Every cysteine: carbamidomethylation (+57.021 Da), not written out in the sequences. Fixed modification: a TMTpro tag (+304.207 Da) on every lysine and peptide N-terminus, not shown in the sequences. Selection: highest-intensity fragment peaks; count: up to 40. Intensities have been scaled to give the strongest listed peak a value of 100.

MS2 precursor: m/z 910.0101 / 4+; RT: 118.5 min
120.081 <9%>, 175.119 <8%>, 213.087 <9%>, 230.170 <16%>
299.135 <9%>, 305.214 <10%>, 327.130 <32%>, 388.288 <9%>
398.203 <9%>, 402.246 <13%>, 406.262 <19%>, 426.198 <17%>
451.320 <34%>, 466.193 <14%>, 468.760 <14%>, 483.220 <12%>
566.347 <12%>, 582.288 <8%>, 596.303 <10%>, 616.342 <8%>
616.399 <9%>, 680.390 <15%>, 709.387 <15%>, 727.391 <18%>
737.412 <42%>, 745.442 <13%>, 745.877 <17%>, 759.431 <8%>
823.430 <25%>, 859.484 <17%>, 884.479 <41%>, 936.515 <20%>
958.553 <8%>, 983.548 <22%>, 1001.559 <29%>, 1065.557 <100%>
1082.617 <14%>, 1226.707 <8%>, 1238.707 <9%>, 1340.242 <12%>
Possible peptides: {"TPLENVPGNLSPIKDPDRLLQDVDINR": "90%"}
Modifications: only the fixed ones | Chemical formula: C147[13C]14H268N40[15N]4O50 | Theoretical neutral mass: 3636.0132 Da | Precursor mass error: -0.5 ppm | Share of listed intensity explained: 19% | Bonds covered: 9 of 26 | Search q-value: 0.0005 | Source protein: Neurobeachin (NBEA, Q8NFP9) | Position in protein: 1519-1545 | Order not fixed by the main ion series: P2-L3, P7-D15, P16-D22, V23-D24, I25-N26
Assignments: 175.119 (y1+); 305.214 (intact tag); 402.246 (y3+); 406.262 (b1+); 616.342 (y5+); 616.399 (b3+); 727.391 (y12++); 745.442 (b4+); 859.484 (b5+); 958.553 (b6+); 1340.242 (y21++)
Likely also present: GM[Oxidation]SLNLEPDNVGVVVFGNDK [z=3] - 451.320 (y1+); 566.347 (y2+); 596.303 (b3+); 680.390 (y3+); 709.387 (b4+); 737.412 (y4+); 823.430 (b5+); 884.479 (y5+); 936.515 (b6+); 983.548 (y6+); 1065.557 (b7+); 1082.617 (y7+); 1238.707 (y9+)

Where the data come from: Sampled organism(s): Homo sapiens. The peptides come from proteins digested with trypsin. Instrument: Orbitrap Exploris 480; fragmentation: HCD.